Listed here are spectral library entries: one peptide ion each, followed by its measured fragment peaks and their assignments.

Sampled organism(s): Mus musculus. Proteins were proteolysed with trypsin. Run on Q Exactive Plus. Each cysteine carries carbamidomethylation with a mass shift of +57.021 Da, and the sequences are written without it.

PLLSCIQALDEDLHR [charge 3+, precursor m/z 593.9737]
[128.108 10]
[129.103 24]
[136.076 100]
[143.117 44]
[147.113 13]
[171.113 46]
[175.119 57] y1+
[183.113 13] int LS-H2O
[183.149 76] a2+
[187.144 10]
[200.139 39]
[201.124 11] int LS
[211.145 43] b2+
[219.113 11]
[227.103 27]
[228.134 11]
[242.150 52] int IQ
[248.071 11] int SC
[270.145 9]
[283.145 32]
[345.215 12]
[373.206 11]
[389.217 10]
[425.263 40] y3+
[540.287 10] y4+
[541.293 12]
[571.290 37] b5+
[574.319 56]
[669.327 52] y5+
[687.403 61]
[784.355 68] y6+
[791.385 13]
[800.488 47]
[897.441 47] y7+
[947.552 41]
[961.469 28]
[968.478 56] y8+
[1018.589 24]
[1079.523 21] y9-NH3+
[1096.534 23] y9+
Certainty: almost certain, 99%

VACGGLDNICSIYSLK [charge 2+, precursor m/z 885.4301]
[129.102 20] y1-H2O+
[130.087 18] y1-NH3+
[133.043 92] C(cam) immonium
[136.076 27] Y immonium
[143.118 24] a2+
[147.113 37] y1+
[171.113 34] b2+
[175.120 25]
[197.129 8]
[218.060 20] int CG
[232.075 10] int AC
[260.196 9] y2+
[275.080 57] int CGG
[303.149 8] a3+
[331.142 36] b3+
[343.148 9]
[347.230 55] y3+
[360.170 24] a4+
[388.166 20] b4+
[428.262 23]
[459.203 9]
[492.279 7] y4-H2O+
[503.191 19] int DNIC
[510.292 64] y4+
[530.276 10]
[710.409 36] y6+
[713.295 10]
[813.498 11]
[870.441 100] y7+
[983.522 41] y8+
[1017.589 21]
[1018.589 22]
[1097.571 53] y9+
[1098.559 8]
[1181.648 8]
[1212.597 74] y10+
[1325.681 25] y11+
[1382.696 34] y12+
[1439.728 57] y13+
[1503.692 11]
Certainty: almost certain, 99%